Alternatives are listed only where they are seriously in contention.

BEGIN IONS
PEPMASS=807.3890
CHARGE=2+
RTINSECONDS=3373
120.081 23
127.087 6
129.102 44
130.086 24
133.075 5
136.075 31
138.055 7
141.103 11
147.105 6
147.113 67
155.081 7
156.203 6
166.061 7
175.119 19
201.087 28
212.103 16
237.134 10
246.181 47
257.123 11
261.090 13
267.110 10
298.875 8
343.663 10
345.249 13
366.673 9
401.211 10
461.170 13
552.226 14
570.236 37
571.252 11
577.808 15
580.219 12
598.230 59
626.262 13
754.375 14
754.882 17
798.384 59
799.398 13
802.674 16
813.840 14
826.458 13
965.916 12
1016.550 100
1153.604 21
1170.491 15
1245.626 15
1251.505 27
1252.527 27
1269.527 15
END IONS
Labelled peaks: 120.081 [immonium F], 129.102 [y1-H2O], 130.086 [y1-NH3], 136.075 [immonium Y], 147.113 [y1], 201.087 [b2], 246.181 [y2], 261.090 [ME internal], 267.110 [EH internal], 345.249 [y3], 461.170 [b4], 570.236 [a5], 571.252 [PYFY internal], 580.219 [b5-H2O], 598.230 [b5], 626.262 [b10-H2O++], 798.384 [prec-H2O++], 1016.550 [y8], 1153.604 [y9], 1251.505 [b10-H2O], 1269.527 [b10]
Suggested sequence: EAMEHPYFYTVVK (firm, 99%)
Formula: C76H108N16O21S; Error: +2.4 ppm; Intensity explained: 67%; Bond coverage: 6 of 12; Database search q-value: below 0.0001; From protein: Casein kinase II subunit alpha (Csnk2a1, Q60737); Position in protein: 317-329; Taxon: Mus musculus; Measured neutral mass: 1612.763 Da; Order not shown by the fragments: E1-A2, M3-E4, P6-T10

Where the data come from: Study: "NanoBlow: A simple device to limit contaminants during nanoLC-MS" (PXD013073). The specimen is from Mus musculus. Sample details: material: brain tryptic digest; dose: 100 ng peptide injected. Proteolysis: trypsin. Which instrument and fragmentation? Q Exactive and HCD.